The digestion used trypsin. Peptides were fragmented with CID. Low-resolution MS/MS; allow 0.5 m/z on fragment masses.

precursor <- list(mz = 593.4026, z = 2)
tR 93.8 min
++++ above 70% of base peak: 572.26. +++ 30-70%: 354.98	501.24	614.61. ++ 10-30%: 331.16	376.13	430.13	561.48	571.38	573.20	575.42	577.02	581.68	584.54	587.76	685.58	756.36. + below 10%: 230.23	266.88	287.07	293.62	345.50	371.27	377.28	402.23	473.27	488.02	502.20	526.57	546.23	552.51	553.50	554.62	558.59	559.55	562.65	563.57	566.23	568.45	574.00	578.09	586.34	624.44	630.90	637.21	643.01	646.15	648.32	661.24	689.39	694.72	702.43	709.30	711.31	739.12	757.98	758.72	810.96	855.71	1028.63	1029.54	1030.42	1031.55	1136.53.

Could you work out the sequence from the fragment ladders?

The precursor at m/z 593.4026, charge 2+, has a neutral mass of 1184.791 Da.

The y-ion series, read from the C-terminus, with a start of 19.018 (water plus a proton):
y1 376.13: +357.11 = K(+229.16)
y3 572.26: +196.13 = possibly P + V
y4 685.58: +113.32 = L/I
y5 756.36: +70.78 = A
y6 855.71: +99.35 = V
From the last y ion up to MH+: 330.09 = T with the terminal +229.16

b series from the N-terminal end, starting value H+ (1.007):
b1 331.16: +330.15 = T with the terminal +229.16
b2 430.13: +98.97 = V
b3 501.24: +71.11 = A
b4 614.61: +113.37 = L/I
b5 711.31: +96.70 = P
Remaining mass between the last b ion and MH+ - H2O: 456.48 = possibly K(+229.16) + V

From b 711.31, y 376.13 and the neutral mass: 99.37 = V

Match = [TMT6plex]-TVAIPVK[TMT6plex], mass (calc.) = 1184.790 Da. The ladders do not distinguish L from I.

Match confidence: 0.98
Marked peaks:
y1 376.13
y3 572.26
y4 685.58
y5 756.36
y6 855.71
b1 331.16
b2 430.13
b3 501.24
b4 614.61
b5 711.31
a2 402.23
a3 473.27
a4 586.34
prec-H2O 2+ 584.54
y1 M+1 377.28
b3 M+1 502.20
y3 M+1 573.20